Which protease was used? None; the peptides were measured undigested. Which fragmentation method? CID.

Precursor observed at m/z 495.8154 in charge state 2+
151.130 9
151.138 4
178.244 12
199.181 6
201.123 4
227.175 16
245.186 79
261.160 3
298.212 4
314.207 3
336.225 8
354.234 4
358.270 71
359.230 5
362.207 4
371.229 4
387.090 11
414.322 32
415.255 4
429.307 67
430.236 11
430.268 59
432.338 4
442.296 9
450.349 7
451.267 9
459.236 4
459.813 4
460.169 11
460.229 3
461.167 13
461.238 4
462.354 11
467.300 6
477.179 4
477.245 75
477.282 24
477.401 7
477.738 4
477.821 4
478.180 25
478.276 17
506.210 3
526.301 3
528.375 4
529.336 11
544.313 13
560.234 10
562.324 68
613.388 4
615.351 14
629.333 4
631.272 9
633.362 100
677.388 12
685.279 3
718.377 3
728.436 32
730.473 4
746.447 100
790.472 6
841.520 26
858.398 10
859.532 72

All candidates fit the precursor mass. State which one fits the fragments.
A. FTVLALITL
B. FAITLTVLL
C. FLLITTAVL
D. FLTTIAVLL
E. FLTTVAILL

Answer: E
Compare the matched b and y ions: 1 for A, 3 for B, 3 for C, 7 for D and 11 for E.

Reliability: confident
Assignments: 245.186 = y2, 358.270 = y3, 429.307 = y4, 528.375 = y5, 730.473 = y7, 261.160 = b2, 362.207 = b3, 562.324 = b5, 633.362 = b6, 746.447 = b7, 859.532 = b8, 227.175 = y2-H2O, 544.313 = b5-H2O, 615.351 = b6-H2O, 728.436 = b7-H2O, 841.520 = b8-H2O, 201.123 = internal-TV, 298.212 = internal-AIL, 415.255 = internal-LTTV